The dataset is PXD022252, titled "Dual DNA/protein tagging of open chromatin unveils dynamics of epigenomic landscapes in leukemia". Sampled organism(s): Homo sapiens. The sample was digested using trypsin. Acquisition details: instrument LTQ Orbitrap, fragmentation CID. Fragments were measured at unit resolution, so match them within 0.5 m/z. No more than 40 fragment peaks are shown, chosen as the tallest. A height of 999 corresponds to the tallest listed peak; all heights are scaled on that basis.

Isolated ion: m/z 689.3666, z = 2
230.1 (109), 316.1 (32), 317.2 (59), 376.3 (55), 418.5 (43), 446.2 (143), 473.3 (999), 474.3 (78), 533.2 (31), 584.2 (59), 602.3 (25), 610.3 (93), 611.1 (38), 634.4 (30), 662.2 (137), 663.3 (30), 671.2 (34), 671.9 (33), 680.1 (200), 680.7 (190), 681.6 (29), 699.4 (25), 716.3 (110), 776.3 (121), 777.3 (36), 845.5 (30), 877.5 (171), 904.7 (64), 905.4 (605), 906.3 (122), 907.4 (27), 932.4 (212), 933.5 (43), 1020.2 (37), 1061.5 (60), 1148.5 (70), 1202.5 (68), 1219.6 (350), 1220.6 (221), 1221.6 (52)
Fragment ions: [(317.2, "b1+"), (376.3, "y1+"), (446.2, "b2+"), (473.3, "y2+"), (474.3, "y2+ M+1"), (533.2, "b3+"), (584.2, "y3-H2O+"), (602.3, "y3+"), (662.2, "b4+"), (663.3, "b4+ M+1"), (680.1, "precursor-H2O++"), (699.4, "y4-NH3+"), (716.3, "y4+"), (776.3, "b5+"), (777.3, "b5+ M+1"), (845.5, "y5+"), (905.4, "b6+"), (906.3, "b6+ M+1"), (932.4, "y6+"), (933.5, "y6+ M+1"), (1061.5, "y7+")]
Shortlist:
1) [TMT6plex]-SESENEPK[TMT6plex] (99%)
Modifications: a TMT 6/10/11-plex tag on the N-terminus and a TMT 6/10/11-plex tag on K8 | Precursor error: -0.2 ppm | Share of listed intensity explained: 65% | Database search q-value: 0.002 | Neutral mass: 1376.719 Da | Residues the ladder does not order: none